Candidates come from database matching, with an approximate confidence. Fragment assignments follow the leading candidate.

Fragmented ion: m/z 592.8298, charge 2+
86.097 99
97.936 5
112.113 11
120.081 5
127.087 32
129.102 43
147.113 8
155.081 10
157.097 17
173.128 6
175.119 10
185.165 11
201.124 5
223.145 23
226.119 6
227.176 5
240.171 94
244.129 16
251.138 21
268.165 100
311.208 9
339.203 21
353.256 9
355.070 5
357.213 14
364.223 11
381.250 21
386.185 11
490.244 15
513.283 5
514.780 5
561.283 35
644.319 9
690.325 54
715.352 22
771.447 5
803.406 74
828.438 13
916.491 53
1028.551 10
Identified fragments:
147.113: y1
513.283: y5
644.319: y6
715.352: y7
828.438: y8
1028.551: y10
514.780: y10^2
157.097: b1
244.129: b2
357.213: b3
226.119: b2-18
339.203: b3-18
129.102: a1
86.097: L/I immonium
What it could be:
1) [Carbamyl]-ISLLAMHAASK [80%]
2) other [20%]
Neutral mass: 1183.645 Da

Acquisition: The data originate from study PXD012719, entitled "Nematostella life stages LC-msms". Species sampled: Nematostella vectensis. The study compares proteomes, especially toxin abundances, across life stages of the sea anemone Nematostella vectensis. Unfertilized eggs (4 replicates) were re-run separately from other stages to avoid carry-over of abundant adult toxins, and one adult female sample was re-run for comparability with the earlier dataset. Protease used: trypsin. Tandem mass spectra were obtained on Q Exactive by means of HCD fragmentation.